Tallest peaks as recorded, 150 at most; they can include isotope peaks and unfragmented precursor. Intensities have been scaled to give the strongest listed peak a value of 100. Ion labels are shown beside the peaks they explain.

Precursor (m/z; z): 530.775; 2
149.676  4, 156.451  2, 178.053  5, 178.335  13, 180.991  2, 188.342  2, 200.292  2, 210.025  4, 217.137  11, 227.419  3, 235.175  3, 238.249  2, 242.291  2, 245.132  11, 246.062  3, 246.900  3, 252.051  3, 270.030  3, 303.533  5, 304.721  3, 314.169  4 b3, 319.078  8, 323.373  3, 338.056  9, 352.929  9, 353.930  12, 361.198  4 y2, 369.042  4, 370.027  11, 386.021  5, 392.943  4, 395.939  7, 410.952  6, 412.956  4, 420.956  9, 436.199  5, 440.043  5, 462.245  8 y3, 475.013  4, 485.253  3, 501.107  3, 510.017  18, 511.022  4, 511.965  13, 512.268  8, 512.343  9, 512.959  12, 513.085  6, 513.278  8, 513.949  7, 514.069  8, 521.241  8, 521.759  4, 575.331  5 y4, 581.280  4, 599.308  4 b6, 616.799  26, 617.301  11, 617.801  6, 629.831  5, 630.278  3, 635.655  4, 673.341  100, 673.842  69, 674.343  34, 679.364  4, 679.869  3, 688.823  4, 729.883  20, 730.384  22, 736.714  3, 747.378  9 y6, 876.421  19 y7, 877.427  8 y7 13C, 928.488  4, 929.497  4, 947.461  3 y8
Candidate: IAEGDITWR - 99%
Backbone bonds with an ion: 6 of 8
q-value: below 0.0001
Observed mass: 1059.535 Da

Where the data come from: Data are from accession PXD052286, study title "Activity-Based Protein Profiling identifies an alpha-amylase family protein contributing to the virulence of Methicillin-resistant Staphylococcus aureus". Sample: Staphylococcus aureus. Sample conditions: strain: USA300 JE2; material: cells; medium: tryptic soy agar with 100 mM MgCl2; time: 24 h growth; extract: streptavidin enrichment of probe-labelled proteins. Digestion was done with trypsin. The instrument in this experiment was LTQ Orbitrap; ions were fragmented by CID.